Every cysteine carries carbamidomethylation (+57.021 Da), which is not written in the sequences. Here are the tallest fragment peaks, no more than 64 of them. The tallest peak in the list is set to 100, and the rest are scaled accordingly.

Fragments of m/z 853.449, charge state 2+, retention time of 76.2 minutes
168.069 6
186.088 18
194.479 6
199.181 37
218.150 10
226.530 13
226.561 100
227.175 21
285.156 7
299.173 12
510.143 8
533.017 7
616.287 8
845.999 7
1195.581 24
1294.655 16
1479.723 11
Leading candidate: IIGQVTTNWDFNVAK
Reliability: 0.90
Formula: C78H120N20O23
Calculated monoisotopic mass: 1704.8835 Da
Explained intensity: 44%
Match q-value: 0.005
Protein match: Monosaccharide ABC transporter substrate-binding protein, CUT2 family (SAMN02745226_00333, A0A1M7RY77)
Measured neutral mass: 1704.883 Da
Fragment ions:
199.181,a2
1195.581,y10
227.175,b2
1294.655,y11
299.173,int(IGQ)
1479.723,y13
218.150,y2
285.156,int(GQV)

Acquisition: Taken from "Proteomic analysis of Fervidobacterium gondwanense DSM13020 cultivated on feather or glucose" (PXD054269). The origin of the sample is Fervidobacterium gondwanense DSM 13020. Conditions of this sample: strain: DSM 13020; genome: CP126501. The proteins had been digested by trypsin. The mass spectrometer used for acquisition was Orbitrap Exploris 480.